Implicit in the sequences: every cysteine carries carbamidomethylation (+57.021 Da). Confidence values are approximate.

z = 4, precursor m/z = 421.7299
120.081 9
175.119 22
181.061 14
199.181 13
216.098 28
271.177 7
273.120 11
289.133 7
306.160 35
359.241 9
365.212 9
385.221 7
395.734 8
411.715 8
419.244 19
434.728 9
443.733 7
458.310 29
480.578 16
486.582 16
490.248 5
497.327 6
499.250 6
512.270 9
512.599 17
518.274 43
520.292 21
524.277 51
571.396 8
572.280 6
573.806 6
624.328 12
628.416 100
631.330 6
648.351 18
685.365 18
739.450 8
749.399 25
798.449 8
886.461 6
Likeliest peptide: LIRDATQHTQTLMR
Estimated probability: 99%
Mods: none
Formula: C70H122N24O22S
Theoretical neutral mass: 1682.8886 Da
Mass error: +1.1 ppm
Bonds covered: 9 of 13
Protein match: Peroxisomal acyl-coenzyme A oxidase 2 (Acox2, Q9QXD1)
Protein positions: 510-523
Residues whose order the peaks leave open: R3-Q7
Peak identities: y13³⁺ 524.277, y2 306.160, y6 749.399, y1 175.119, y4 520.292, y3 419.244, y5 648.351, y12³⁺ 486.582, a2 199.181, b11-H2O²⁺ 624.328, y7-H2O²⁺ 434.728, b7 798.449, y7²⁺ 443.733, internal IRD 385.221, y2-NH3 289.133, y7 886.461, y5-NH3 631.330, b10-H2O²⁺ 573.806, y8-NH3²⁺ 499.250
Further peaks fit a co-eluting peptide: SQGIVLAR [z=2] - b2 216.098, b3 273.120, y3 359.241, y4 458.310, y5 571.396, y6 628.416

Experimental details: The sample comes from Mus musculus. Cleaved with trypsin. Instrument used: Q Exactive. Fragmentation used: HCD.